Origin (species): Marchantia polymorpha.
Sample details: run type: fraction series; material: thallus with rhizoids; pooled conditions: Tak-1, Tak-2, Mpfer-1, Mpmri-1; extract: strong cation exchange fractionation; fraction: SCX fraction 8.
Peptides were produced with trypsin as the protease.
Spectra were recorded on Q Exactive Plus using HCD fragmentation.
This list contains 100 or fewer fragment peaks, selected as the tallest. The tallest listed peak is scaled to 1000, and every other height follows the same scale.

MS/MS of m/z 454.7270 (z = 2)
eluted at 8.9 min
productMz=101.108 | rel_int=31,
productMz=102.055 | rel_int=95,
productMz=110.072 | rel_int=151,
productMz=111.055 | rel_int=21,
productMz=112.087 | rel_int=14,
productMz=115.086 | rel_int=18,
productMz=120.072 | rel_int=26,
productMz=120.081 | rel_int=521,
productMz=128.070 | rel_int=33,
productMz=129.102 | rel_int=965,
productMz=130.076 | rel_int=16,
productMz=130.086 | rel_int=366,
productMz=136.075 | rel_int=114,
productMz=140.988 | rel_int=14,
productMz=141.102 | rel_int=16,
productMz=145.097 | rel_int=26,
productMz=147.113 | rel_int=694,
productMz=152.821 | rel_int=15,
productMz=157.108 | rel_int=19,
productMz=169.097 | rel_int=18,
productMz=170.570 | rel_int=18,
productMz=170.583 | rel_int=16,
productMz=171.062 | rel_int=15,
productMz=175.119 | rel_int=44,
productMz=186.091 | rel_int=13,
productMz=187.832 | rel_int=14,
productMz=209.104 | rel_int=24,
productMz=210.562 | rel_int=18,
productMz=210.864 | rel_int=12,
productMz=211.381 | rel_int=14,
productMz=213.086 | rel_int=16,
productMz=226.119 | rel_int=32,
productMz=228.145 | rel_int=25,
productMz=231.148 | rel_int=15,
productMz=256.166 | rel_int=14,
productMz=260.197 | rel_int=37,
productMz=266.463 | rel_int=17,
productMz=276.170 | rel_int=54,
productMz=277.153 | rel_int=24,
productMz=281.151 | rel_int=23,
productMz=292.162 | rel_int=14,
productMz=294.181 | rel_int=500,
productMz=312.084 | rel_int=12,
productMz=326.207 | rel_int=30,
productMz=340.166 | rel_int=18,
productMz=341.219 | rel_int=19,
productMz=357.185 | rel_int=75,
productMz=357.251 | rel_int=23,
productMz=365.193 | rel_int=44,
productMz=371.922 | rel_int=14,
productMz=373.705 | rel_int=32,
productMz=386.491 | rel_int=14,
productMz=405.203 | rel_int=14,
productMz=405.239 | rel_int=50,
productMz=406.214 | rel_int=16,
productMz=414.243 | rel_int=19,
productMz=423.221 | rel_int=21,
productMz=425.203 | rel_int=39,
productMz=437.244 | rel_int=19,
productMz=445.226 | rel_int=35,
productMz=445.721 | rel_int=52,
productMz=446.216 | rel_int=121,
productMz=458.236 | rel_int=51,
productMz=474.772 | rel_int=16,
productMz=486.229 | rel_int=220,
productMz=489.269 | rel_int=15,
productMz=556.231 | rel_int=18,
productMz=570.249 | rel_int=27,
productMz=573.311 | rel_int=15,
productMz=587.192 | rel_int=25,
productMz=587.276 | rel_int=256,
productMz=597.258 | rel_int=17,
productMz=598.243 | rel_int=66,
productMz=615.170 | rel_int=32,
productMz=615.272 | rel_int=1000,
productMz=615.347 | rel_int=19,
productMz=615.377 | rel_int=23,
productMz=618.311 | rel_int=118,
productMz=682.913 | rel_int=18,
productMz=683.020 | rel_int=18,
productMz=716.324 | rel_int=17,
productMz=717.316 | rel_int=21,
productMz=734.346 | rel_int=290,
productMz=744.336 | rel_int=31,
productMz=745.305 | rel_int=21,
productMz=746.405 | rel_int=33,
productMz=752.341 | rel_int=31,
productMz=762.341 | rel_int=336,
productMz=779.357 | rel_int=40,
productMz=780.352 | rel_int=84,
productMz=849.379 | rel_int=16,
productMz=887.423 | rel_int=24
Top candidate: RAEEEFK (0.99)
Modified residues: none; Chemical formula: C39H61N11O14; Theoretical neutral mass: 907.4399 Da; Matched intensity: 76%; Bond coverage: 6 of 6; Measured neutral mass: 907.439 Da
Fragment matches: y1 = 147.11, y2 = 294.18, y3 = 423.22, y6 = 752.34, b2 = 228.15, b3 = 357.19, b4 = 486.23, b5 = 615.27, b6 = 762.34, y1-18 = 129.10, y1-17 = 130.09, y2-18 = 276.17, y2-17 = 277.15, b5-18 = 597.26, b5-17 = 598.24, b6-18 = 744.34, b6-17 = 745.31, a4 = 458.24, a5 = 587.28, a6 = 734.35, prec-18^2 = 445.72, prec-17^2 = 446.22, imm K = 101.11, imm E = 102.06, imm R-17 = 112.09, imm F = 120.08